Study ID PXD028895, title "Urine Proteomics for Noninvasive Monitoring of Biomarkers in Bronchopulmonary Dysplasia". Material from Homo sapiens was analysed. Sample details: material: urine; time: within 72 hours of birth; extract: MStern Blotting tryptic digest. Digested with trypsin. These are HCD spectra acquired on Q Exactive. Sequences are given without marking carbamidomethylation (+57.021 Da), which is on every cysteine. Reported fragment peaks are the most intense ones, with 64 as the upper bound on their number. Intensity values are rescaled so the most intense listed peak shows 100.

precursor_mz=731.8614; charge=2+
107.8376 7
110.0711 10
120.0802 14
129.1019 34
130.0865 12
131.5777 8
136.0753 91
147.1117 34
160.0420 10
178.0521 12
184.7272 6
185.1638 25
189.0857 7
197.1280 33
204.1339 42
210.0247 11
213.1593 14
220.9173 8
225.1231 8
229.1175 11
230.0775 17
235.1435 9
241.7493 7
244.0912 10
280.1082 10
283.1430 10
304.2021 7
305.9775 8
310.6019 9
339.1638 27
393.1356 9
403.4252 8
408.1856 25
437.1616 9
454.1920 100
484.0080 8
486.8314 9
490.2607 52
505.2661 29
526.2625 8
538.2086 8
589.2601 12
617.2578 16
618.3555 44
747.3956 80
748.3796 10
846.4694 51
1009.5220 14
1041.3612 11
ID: (pyro)-QINDYVEKGTQGK (confident, 99%)
Calculated monoisotopic mass: 1461.7100 Da
Bond coverage: 9 of 12
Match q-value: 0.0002
Source protein: Alpha-1-antitrypsin (SERPINA1, P01009)
Location: 180-192
Species: Homo sapiens
Residues whose order the peaks leave open: Q1-I2, G9-Q11
Peak labels:
107.8376 7 n/a
110.0711 10 n/a
120.0802 14 n/a
129.1019 34 y1-18
130.0865 12 y1-17
131.5777 8 n/a
136.0753 91 imm. Y
147.1117 34 y1
160.0420 10 n/a
178.0521 12 n/a
184.7272 6 n/a
185.1638 25 n/a
189.0857 7 n/a
197.1280 33 a2
204.1339 42 y2
210.0247 11 n/a
213.1593 14 n/a
220.9173 8 n/a
225.1231 8 b2
229.1175 11 internal-VE
230.0775 17 internal-ND
235.1435 9 n/a
241.7493 7 n/a
244.0912 10 n/a
280.1082 10 n/a
283.1430 10 n/a
304.2021 7 n/a
305.9775 8 n/a
310.6019 9 n/a
339.1638 27 b3
393.1356 9 n/a
403.4252 8 n/a
408.1856 25 n/a
437.1616 9 b4-17
454.1920 100 b4
484.0080 8 n/a
486.8314 9 n/a
490.2607 52 y5
505.2661 29 y9^2
526.2625 8 n/a
538.2086 8 n/a
589.2601 12 a5
617.2578 16 b5
618.3555 44 y6
747.3956 80 y7
748.3796 10 n/a
846.4694 51 y8
1009.5220 14 y9
1041.3612 11 n/a